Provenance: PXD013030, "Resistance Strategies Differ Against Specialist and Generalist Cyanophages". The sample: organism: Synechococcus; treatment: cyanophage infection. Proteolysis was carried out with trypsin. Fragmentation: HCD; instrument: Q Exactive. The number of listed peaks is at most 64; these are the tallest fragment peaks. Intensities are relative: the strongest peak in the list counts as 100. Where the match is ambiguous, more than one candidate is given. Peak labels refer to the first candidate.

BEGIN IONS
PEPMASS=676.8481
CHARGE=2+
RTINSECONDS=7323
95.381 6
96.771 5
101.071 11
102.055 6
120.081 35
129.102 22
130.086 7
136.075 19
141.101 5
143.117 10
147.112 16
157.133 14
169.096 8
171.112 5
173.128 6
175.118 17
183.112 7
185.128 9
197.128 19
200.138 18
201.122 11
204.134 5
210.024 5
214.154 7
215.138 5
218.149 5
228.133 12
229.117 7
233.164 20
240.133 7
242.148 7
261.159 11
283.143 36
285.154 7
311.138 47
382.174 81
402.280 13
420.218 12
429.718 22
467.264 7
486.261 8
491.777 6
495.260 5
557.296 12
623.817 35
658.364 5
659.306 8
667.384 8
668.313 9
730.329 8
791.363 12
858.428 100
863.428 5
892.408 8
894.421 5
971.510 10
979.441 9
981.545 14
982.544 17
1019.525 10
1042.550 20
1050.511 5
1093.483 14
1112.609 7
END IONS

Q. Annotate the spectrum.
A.
102.055,imm(E)
120.081,imm(F)
129.102,y1-H2O
130.086,y1-NH3
136.075,imm(Y)
147.112,y1
157.133,internal AL-CO
185.128,internal AL
283.143,a2
311.138,b2
382.174,b3
402.280,y3
429.718,y7++
467.264,a4
486.261,y8++
495.260,b4
858.428,y7
971.510,y8
1042.550,y9

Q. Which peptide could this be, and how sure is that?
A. FYALPEDDVRK, secure
Likely also present: LFNSTGSEGQWK (2+), giving b2 261.159, y7 791.363, y8 892.408, y9 979.441, y10 1093.483